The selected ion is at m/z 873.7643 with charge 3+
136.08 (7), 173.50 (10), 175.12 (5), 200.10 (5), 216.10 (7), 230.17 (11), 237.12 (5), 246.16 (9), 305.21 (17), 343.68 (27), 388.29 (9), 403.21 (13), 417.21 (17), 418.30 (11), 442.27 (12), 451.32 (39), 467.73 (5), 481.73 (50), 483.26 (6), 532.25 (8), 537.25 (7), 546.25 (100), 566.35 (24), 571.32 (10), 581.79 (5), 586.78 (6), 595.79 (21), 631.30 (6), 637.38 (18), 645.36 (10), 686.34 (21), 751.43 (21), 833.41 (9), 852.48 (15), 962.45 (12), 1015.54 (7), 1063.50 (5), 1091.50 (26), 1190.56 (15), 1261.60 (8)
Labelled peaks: 451.32 -> y1, 566.35 -> y2, 637.38 -> y3, 751.43 -> y4, 852.48 -> y5, 1015.54 -> y6, 442.27 -> b1, 571.32 -> b2, 686.34 -> b3, 343.68 -> b3^2+, 833.41 -> b4, 417.21 -> b4^2+, 962.45 -> b5, 481.73 -> b5^2+, 1091.50 -> b6, 546.25 -> b6^2+, 1190.56 -> b7, 595.79 -> b7^2+, 1261.60 -> b8, 631.30 -> b8^2+, 537.25 -> b6-18^2+, 586.78 -> b7-18^2+, 1063.50 -> a6, 200.10 -> int AQ, 216.10 -> int NT, 136.08 -> immonium Y, 305.21 -> tag ion
Top candidate: [TMTpro]-HEDFEEVAQNTYTNADK[TMTpro] (prob. 0.99)
Elemental formula: C101[13C]14H173N25[15N]4O40; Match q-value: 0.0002; Taxon: Rattus norvegicus; Measured neutral mass: 2618.271 Da

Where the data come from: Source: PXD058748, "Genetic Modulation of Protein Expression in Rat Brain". In terms of species, the sample is from Rattus norvegicus. Recorded for this sample: material: whole brain. Enzymatic digestion was performed using trypsin. Instrument = Orbitrap Fusion; fragmentation = HCD.